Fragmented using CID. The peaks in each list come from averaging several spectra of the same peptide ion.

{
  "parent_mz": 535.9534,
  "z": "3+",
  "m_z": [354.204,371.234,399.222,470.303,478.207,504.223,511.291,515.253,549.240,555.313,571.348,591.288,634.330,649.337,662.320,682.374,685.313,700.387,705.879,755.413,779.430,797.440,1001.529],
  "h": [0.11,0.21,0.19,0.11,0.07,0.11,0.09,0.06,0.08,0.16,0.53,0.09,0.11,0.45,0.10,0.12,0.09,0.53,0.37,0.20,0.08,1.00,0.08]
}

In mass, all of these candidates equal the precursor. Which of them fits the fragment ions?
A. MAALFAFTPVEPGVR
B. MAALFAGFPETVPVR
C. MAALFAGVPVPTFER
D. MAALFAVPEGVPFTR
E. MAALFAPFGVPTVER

Option: B; peptide: MAALFAGFPETVPVR. Number of matched b and y ions: 1 for A, 8 for B, 3 for C, 1 for D and 2 for E.

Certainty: very strong
What each peak is: y3 (371.234), y4 (470.303), y5 (571.348), y6 (700.387), y7 (797.440), y7(2+) (399.222), y9 (1001.529), b7 (662.320), y3-NH3 (354.204), y6-H2O (682.374), y7-H2O (779.430), a7 (634.330)